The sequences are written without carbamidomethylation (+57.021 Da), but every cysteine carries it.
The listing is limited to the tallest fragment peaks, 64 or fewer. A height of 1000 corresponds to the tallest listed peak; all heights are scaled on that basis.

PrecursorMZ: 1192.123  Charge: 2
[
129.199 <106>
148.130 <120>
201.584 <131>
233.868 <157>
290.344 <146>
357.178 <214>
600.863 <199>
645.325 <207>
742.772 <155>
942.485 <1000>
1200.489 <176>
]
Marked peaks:
- y6, 645.33
- y9 +PTV, 942.49
- b3 +NLE, 357.18
Candidate: NLEPIIIFLTDGDPTVGETNPK
Assignment confidence: 0.60
Next best: other 0.40
Observed mass: 2382.231 Da

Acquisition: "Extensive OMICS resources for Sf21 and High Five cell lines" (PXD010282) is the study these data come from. Species listed for the study: Spodoptera frugiperda and Trichoplusia ni. Experimental condition: strain: High Five; material: cells; extract: tryptic peptides, high pH reversed-phase prefractionated; method: MaxQuant Andromeda peak list, HCD FTMS. The proteins were cleaved with trypsin. Peaks come from MaxQuant's processed lists, in which most multiply charged fragments are given as 1+.